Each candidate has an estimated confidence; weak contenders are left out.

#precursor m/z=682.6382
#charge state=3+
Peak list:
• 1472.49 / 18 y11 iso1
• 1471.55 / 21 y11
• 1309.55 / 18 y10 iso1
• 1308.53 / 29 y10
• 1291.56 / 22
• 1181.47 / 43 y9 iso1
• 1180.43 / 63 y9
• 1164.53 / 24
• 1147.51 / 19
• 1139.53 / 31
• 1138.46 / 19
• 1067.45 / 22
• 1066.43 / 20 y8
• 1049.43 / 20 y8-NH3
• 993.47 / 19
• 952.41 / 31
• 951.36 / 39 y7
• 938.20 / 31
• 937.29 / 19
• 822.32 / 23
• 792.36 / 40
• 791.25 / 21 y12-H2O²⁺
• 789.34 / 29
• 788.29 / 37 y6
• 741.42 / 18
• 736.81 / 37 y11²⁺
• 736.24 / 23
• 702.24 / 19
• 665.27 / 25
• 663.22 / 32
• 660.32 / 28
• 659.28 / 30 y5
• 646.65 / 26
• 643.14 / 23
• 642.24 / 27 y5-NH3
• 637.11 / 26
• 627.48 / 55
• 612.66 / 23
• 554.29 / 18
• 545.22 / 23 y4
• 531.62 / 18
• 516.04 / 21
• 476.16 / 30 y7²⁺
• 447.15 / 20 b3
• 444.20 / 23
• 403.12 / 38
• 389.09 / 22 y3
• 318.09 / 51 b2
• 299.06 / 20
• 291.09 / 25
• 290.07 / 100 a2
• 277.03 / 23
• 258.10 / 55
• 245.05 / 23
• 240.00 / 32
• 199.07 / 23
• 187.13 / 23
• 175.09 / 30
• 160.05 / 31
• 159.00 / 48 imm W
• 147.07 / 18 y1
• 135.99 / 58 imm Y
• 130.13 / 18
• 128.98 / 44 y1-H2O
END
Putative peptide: MWEQYQNDYENRLEK 99%
Elemental formula: C89H128N24O30S | Calculated monoisotopic mass: 2044.8949 Da | Share of listed intensity explained: 44% | From protein: Protein serine/threonine phosphatase (Tery_3509, Q10YS5) | Location: 299-313 | Organism: Trichodesmium erythraeum | Precursor neutral mass: 2044.893 Da

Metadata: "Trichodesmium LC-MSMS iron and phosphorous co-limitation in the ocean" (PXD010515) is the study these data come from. Sample organism: Trichodesmium erythraeum IMS101. Experimental condition: strain: IMS101. Enzymatic digestion was performed using trypsin. MS used: Orbitrap Fusion. Expect fragment mass errors of up to 0.5 m/z.